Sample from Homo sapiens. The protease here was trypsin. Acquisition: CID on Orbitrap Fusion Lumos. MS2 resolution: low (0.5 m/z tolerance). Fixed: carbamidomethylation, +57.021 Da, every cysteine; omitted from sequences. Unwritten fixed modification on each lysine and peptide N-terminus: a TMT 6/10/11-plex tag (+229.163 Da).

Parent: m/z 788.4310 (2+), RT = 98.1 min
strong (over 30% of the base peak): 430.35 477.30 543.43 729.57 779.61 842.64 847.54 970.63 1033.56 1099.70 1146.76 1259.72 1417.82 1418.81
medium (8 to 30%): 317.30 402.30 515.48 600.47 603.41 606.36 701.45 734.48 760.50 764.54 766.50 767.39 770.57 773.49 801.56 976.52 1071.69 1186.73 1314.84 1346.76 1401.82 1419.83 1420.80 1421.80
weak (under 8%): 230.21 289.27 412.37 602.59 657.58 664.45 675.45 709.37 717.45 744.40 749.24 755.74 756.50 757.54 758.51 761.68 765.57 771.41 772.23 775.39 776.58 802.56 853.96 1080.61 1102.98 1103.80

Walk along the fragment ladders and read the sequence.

The precursor m/z of 788.4310 at charge 2+ translates to a neutral mass of 1574.847 Da.

From a start of water plus a proton (19.018), the y ions read from the C-terminal end:
y? 477.30: +458.28 = tentatively K(+229.16) + T, order unknown
y? 606.36: +129.06 = E
y? 734.48: +128.12 = Q
y? 847.54: +113.06 = L/I
y? 976.52: +128.98 = E
y? 1033.56: +57.04 = G
y? 1146.76: +113.20 = L/I
y? 1259.72: +112.96 = L/I
What is left from the last y ion to MH+: 316.13 = S with the terminal +229.16

b ions, from the N-terminus, starting at a proton (1.007):
b1 317.30: +316.29 = S with the terminal +229.16
b2 430.35: +113.05 = L/I
b3 543.43: +113.08 = L/I
b4 600.47: +57.04 = G
b5 729.57: +129.10 = E
b6 842.64: +113.07 = L/I
b7 970.63: +127.99 = Q
b8 1099.70: +129.07 = E
b9 1186.73: +87.03 = S
b10 1314.84: +128.11 = Q
b11 1401.82: +86.98 = S
End of the b ladder to MH+ - H2O: 156.02 = R

The matched peptide reads SLLGELQESQSR and has a calculated mass of 1574.847 Da. These steps cannot tell L from I.

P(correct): 99%
Peak identities:
289.27 a1
317.30 b1
402.30 a2
412.37 b2-H2O
430.35 b2
477.30 y4
515.48 a3
543.43 b3
600.47 b4
606.36 y5
701.45 a5
717.45 y6-NH3
729.57 b5
734.48 y6
779.61 p-H2O^2
842.64 b6
847.54 y7
970.63 b7
976.52 y8
1033.56 y9
1071.69 a8
1099.70 b8
1146.76 y10
1186.73 b9
1259.72 y11
1314.84 b10
1401.82 b11